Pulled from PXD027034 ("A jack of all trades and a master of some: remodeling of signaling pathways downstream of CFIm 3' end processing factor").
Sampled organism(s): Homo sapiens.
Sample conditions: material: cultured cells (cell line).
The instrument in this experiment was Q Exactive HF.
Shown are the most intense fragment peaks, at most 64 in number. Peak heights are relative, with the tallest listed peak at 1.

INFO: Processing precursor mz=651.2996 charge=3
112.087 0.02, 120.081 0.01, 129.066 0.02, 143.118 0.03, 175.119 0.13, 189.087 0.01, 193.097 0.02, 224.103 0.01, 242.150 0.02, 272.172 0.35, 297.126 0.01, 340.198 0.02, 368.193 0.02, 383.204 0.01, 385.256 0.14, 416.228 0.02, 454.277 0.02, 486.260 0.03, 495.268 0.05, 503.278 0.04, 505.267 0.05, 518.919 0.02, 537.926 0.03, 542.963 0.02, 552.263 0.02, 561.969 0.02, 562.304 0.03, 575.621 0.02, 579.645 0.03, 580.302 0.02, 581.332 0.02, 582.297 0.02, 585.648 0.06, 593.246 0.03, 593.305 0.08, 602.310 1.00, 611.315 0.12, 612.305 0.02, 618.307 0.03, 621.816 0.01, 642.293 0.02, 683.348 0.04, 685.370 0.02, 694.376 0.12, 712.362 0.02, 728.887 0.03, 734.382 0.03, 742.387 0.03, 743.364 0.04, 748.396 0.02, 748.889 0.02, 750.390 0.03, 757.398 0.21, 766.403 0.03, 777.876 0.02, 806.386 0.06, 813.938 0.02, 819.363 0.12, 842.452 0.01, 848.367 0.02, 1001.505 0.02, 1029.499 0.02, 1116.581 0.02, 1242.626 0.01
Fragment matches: none made
Peptide candidates: none found